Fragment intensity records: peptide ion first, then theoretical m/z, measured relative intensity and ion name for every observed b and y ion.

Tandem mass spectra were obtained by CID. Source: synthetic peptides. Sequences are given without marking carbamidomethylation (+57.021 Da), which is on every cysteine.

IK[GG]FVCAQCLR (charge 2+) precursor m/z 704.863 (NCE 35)
288.203	2	y2+
356.229	16	b2+
381.702	1	b5++
417.221	2	b6++
448.234	13	y3+
503.298	21	b3+
527.252	1	y8++
561.265	3	b8++
576.292	17	y4+
602.366	20	b4+
617.807	4	b9++
647.329	40	y5+
648.321	44	y9++
762.397	11	b5+
807.360	48	y6+
833.434	9	b6+
906.428	34	y7+
961.492	9	b7+
1053.497	100	y8+
1121.523	2	b8+
1234.607	6	b9+

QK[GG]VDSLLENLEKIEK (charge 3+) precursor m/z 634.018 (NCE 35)
259.171	8	y4++
276.155	9	y2+
323.692	1	y5++
371.204	10	b2+
380.234	4	y6++
389.239	18	y3+
437.256	51	y7++
449.753	2	b7++
470.272	3	b3+
501.777	29	y8++
514.275	1	b8++
517.334	36	y4+
558.319	59	y9++
571.296	4	b9++
585.299	4	b4+
614.861	19	y10++
627.838	65	b10++
646.377	35	y5+
658.377	38	y11++
672.331	2	b5+
692.359	3	b11++
715.891	100	y12++
756.407	5	b12++
759.461	17	y6+
765.425	94	y13++
785.415	3	b6+
812.949	6	b13++
873.504	35	y7+
877.470	5	b14++
886.494	9	y14++
898.499	4	b7+
1002.547	27	y8+
1027.542	1	b8+
1115.631	5	y9+
1141.585	1	b9+
1254.669	2	b10+
1315.747	1	y11+
1383.711	1	b11+

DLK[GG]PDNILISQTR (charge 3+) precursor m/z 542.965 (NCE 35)
175.119	3	y1+
202.616	2	y3++
229.118	8	b2+
246.132	2	y4++
276.167	14	y2+
284.658	2	b4++
302.674	17	y5++
342.172	2	b5++
359.216	25	y6++
399.193	2	b6++
404.225	19	y3+
415.758	5	y7++
455.735	32	b7++
471.256	47	b3+
491.257	76	y4+
512.277	100	b8++
530.293	32	y9++
568.309	35	b4+
578.820	67	y10++
604.341	95	y5+
612.335	13	b10++
676.364	14	b11++
683.336	5	b5+
699.889	38	y11++
717.425	40	y6+
726.888	7	b12++
756.431	10	y12++
797.379	5	b6+
910.463	24	b7+
1023.547	12	b8+
1136.631	2	b9+

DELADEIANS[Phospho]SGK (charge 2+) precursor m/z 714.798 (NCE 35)
245.077	16	b2+
322.126	3	y6++
358.161	19	b3+
378.668	3	y7++
429.198	26	b4+
443.189	6	y8++
458.165	14	y4+
500.703	8	y9++
536.221	6	y10++
544.225	16	b5+
572.208	32	y5+
592.763	27	y11++
643.245	40	y6+
657.285	100	y12++
673.268	23	b6+
756.329	21	y7+
786.352	26	b7+
857.389	25	b8+
885.371	10	y8+
971.432	6	b9+
1000.398	28	y9+
1071.435	23	y10+
1138.430	2	b10+
1184.520	3	y11+
1225.462	4	b11+
1282.484	5	b12+

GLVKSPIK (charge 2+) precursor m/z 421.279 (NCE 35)
147.113	30	y1+
171.113	31	b2+
260.197	3	y2+
270.181	14	b3+
286.692	3	y5++
291.684	4	b6++
336.226	99	y6++
357.250	12	y3+
392.768	12	y7++
398.276	8	b4+
444.282	72	y4+
485.308	9	b5+
572.377	99	y5+
582.361	9	b6+
671.445	100	y6+
695.445	73	b7+

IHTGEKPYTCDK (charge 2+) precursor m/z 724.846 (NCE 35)
251.150	39	b2+
262.140	4	y2+
352.198	10	b3+
409.219	2	b4+
422.170	6	y3+
520.740	8	y8++
523.218	9	y4+
538.262	15	b5+
594.279	4	b10++
599.774	42	y10++
651.793	36	b11++
666.357	23	b6+
668.304	63	y11++
686.281	7	y5+
763.410	1	b7+
783.334	55	y6+
911.429	22	y7+
926.473	7	b8+
1027.521	5	b9+
1040.472	6	y8+
1097.493	52	y9+
1187.551	6	b10+
1198.541	100	y10+
1302.578	11	b11+

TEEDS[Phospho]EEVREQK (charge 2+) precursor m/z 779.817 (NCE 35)
231.098	5	b2+
275.171	24	y2+
360.140	7	b3+
394.717	3	y6++
404.214	6	y3+
459.238	6	y7++
475.167	18	b4+
542.737	37	y8++
560.315	53	y4+
578.214	5	b9++
600.251	2	y9++
642.735	9	b10++
659.383	43	y5+
664.772	21	y10++
706.764	18	b11++
729.293	16	y11++
771.208	100	b6+
788.426	22	y6+
900.251	12	b7+
917.469	32	y7+
999.319	4	b8+
1084.467	37	y8+
1155.420	22	b9+
1199.494	2	y9+
1284.463	16	b10+
1328.537	4	y10+
1412.521	9	b11+

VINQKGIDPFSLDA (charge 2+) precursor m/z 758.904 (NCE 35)
318.166	3	y3+
327.203	3	b3+
405.198	6	y4+
455.261	7	b4+
483.274	2	b9++
531.777	4	y10++
552.266	4	y5+
556.809	3	b10++
583.356	16	b5+
595.806	4	y11++
600.325	18	b11++
640.378	9	b6+
649.319	75	y6+
652.828	38	y12++
656.867	20	b12++
709.370	14	y13++
714.380	100	b13++
764.346	4	y7+
868.489	83	b8+
877.430	8	y8+
934.452	16	y9+
965.541	3	b9+
1062.547	9	y10+
1112.610	19	b10+
1190.605	5	y11+
1199.642	9	b11+
1304.648	10	y12+
1312.726	4	b12+

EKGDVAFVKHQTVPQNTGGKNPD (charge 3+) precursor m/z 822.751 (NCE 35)
231.098	2	y2+
345.140	3	y3+
430.193	3	b4+
473.235	2	y4+
514.244	33	y10++
529.262	2	b5+
530.257	1	y5+
556.298	1	b10++
563.778	2	y11++
587.278	6	y6+
600.299	1	b6+
620.328	3	b11++
670.852	3	b12++
678.331	2	y13++
688.326	5	y7+
720.386	67	b13++
746.861	26	y14++
747.367	14	b7+
768.912	2	b14++
802.369	8	y8+
810.908	34	y15++
846.436	9	b8+
860.442	12	y16++
889.963	2	b16++
933.977	20	y17++
940.487	3	b17++
968.997	3	b18++
969.495	31	y18++
974.531	4	b9+
997.508	4	b19++
1019.029	32	y19++
1027.480	100	y10+
1061.556	28	b20++
1076.543	5	y20++
1105.053	46	y21++
1111.589	3	b10+
1118.577	29	b21++
1126.549	5	y11+
1227.596	4	y12+
1439.764	11	b13+
1492.714	1	y14+

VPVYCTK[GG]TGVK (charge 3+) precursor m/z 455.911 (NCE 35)
147.113	3	y1+
197.128	8	b2+
246.181	2	y2+
296.197	3	b3+
303.203	8	y3+
323.698	3	y5++
374.222	5	y6++
404.250	43	y4+
481.742	3	b7++
532.266	3	b8++
535.769	8	y8++
560.776	3	b9++
585.303	54	y9++
610.311	5	b10++
619.291	6	b5+
633.829	100	y10++
646.388	5	y5+
720.339	3	b6+
747.436	3	y6+
907.467	3	y7+
1070.530	2	y8+

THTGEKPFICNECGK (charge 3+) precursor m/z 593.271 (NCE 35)
204.134	1	y2+
239.114	25	b2+
304.129	1	y5++
340.162	4	b3+
364.165	4	y3+
440.686	2	y7++
449.725	2	b8++
493.208	1	y4+
506.267	2	b9++
526.226	1	b5+
562.747	9	y9++
607.250	2	y5+
626.794	5	y10++
654.321	1	b6+
707.825	2	b12++
719.826	45	y12++
767.281	8	y6+
770.350	100	y13++
787.840	1	b13++
816.351	2	b14++
880.365	3	y7+
1124.486	5	y9+

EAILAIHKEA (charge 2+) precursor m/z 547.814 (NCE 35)
201.087	37	b2+
219.098	9	y2+
299.171	2	y5++
314.171	28	b3+
334.690	3	y6++
347.193	40	y3+
374.721	1	b7++
391.232	18	y7++
427.255	9	b4+
438.769	9	b8++
447.774	53	y8++
483.293	23	y9++
484.251	74	y4+
498.292	33	b5+
503.290	83	b9++
597.336	58	y5+
611.376	12	b6+
668.373	100	y6+
748.435	42	b7+
781.457	77	y7+
876.530	34	b8+
894.541	17	y8+
965.578	1	y9+

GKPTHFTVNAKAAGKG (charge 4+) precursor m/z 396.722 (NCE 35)
186.124	6	b2+
261.156	3	y3+
334.679	1	b6++
355.201	2	y11+++
385.203	2	b7++
400.888	3	y12+++
403.230	2	y5+
408.240	1	y9++
434.737	2	b8++
441.910	2	b13+++
458.764	4	y10++
460.918	14	b14+++
466.921	100	y14+++
503.616	1	b15+++
521.283	1	b5+
527.277	1	b10++
532.298	6	y11++
600.828	4	y12++